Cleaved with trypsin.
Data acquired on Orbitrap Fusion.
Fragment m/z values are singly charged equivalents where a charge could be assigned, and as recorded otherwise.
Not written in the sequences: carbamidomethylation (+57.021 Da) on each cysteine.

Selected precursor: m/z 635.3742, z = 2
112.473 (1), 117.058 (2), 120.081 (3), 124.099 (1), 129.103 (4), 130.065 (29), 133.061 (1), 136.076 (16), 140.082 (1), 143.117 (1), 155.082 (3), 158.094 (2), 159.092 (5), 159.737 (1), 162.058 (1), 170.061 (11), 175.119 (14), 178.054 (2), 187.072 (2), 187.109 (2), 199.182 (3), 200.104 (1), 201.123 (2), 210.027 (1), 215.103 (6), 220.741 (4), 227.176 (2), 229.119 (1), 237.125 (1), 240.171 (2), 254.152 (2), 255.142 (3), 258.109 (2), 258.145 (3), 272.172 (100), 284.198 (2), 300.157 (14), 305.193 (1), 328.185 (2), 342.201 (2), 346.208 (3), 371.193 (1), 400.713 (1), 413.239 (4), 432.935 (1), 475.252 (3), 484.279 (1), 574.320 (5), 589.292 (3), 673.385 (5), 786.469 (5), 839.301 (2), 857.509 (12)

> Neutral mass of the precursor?
1268.734 Da; that is (m/z − 1.00728) times 2.

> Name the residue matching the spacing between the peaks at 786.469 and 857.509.
Delta = 71.040; match: alanine (A) (residue mass 71.037).

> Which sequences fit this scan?
1. ADLIALVVEAQK 0.99

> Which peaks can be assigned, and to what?
129.103,y1-H2O+
187.072,b2+
258.145,y2-NH3+
300.157,b3+
346.208,y3+
413.239,b4+
475.252,y4+
484.279,b5+
574.320,y5+
673.385,y6+
786.469,y7+
857.509,y8+

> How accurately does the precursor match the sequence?
Using the theoretical m/z of 635.3743, one obtains an error of -0.1 ppm.

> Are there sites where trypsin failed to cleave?
No.

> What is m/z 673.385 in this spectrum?
At m/z 673.385 the ion is y6+, which denotes the last 6 residues (VVEAQK), charge 1+.